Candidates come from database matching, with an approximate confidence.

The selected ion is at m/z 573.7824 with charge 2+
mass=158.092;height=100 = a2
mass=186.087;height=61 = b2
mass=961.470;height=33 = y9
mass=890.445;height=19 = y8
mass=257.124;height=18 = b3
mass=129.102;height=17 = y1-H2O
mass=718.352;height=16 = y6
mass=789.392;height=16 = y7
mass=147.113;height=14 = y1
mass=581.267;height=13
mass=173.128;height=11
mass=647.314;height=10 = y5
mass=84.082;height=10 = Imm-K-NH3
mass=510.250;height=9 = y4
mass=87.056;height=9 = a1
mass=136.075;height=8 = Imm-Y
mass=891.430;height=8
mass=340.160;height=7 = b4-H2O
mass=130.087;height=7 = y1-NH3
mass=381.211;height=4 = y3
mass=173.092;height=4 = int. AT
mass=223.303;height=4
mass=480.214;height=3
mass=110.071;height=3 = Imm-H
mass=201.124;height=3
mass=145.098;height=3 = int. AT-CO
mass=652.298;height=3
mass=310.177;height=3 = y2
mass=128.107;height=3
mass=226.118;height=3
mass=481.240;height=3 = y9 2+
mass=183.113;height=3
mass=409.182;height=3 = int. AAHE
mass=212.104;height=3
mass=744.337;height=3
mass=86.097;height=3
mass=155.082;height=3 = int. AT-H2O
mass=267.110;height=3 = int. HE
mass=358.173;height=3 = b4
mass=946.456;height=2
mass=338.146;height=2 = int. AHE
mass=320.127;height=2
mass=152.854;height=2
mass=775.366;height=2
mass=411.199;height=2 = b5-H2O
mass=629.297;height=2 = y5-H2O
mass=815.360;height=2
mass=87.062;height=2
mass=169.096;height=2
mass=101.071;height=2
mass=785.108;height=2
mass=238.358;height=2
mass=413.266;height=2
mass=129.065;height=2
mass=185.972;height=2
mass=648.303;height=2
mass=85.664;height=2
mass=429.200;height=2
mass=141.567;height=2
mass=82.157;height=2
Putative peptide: (cam)-GAATAAHEAYK (more likely than not)
Precursor neutral mass: 1145.550 Da

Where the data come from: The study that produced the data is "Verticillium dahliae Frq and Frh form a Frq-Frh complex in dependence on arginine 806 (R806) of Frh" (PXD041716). The sample was sourced from Verticillium dahliae JR2. Sample conditions: strain: JR2; material: mycelium; medium: simulated xylem medium; time: 2 days; extract: GFP pull-down eluate. Peptides were generated by digestion with trypsin. The instrument in this experiment was Q Exactive HF. Peaks come from MaxQuant's processed lists, in which most multiply charged fragments are given as 1+.